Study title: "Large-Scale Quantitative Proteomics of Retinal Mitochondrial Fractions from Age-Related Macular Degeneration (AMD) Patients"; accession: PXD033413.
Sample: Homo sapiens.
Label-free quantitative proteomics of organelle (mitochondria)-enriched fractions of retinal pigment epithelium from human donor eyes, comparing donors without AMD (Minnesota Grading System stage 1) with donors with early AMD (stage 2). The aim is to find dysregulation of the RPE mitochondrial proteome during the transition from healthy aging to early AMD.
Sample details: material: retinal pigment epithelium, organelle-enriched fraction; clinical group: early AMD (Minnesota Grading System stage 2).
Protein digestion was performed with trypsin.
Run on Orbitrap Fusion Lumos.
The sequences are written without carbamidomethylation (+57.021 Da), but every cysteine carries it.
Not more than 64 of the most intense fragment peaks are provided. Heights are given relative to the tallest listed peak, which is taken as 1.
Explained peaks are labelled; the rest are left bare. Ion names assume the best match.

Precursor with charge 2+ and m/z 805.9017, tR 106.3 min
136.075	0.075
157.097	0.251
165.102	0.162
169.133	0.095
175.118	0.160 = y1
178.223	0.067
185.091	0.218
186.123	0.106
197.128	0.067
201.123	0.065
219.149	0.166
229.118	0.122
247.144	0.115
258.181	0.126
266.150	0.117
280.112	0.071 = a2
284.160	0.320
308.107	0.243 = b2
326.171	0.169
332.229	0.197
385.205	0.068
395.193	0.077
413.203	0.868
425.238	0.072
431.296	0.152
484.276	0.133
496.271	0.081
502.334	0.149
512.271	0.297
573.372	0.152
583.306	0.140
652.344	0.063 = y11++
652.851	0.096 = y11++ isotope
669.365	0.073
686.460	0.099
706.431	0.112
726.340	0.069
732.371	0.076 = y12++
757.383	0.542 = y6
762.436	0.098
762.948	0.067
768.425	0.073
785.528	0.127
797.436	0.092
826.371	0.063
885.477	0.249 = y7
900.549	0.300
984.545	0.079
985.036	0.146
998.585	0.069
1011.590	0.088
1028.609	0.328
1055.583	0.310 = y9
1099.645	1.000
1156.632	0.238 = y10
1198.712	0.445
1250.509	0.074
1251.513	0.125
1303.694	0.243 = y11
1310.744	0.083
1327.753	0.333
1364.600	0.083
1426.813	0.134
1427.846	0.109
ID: FCFTGLKPEQVER
How sure: 99%
Elemental formula: C72H111N19O21S
Calculated mass: 1609.7923 Da
Cleavages seen: 7 of 12
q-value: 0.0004
Source protein: Aspartate aminotransferase, mitochondrial (GOT2, P00505)
Position in protein: 381-393
Cleavage: one end was not made by the enzyme